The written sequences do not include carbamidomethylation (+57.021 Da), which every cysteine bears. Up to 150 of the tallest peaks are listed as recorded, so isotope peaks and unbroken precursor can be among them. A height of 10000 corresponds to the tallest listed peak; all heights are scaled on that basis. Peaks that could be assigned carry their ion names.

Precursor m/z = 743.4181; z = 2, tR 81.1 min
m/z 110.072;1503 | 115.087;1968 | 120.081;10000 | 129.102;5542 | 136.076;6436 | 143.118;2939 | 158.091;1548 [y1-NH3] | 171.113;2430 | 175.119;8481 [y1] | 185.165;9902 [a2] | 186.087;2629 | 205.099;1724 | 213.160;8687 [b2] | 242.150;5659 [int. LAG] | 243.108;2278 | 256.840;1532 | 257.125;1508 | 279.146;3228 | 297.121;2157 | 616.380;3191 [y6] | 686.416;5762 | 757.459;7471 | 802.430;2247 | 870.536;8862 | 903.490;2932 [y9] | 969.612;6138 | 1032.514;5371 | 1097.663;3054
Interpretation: VLAGLETADISIGAR
Estimated confidence: good, 90%
Other candidates: none in contention
PTMs: none
Chemical formula: C64H112N18O22
Mass error: +1.2 ppm
Cleavages seen: 4 of 14
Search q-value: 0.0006
Observed mass: 1484.822 Da
Order taken from the database: V1-L2, A3-E6, T7-D9, I10-A14

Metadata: Material from Microbacterium sp. LEw-1055 was analysed. Shotgun proteomics of the bacterium Microbacterium lemovicicum Viu22 exposed to 10 µM uranyl nitrate versus an untreated control, sampled at 30 min, 4 h and 24 h. Proteins were identified against a database derived from the strain's complete genome. Sample conditions: strain: Viu22. Protease used: trypsin. Spectra from Q Exactive HF.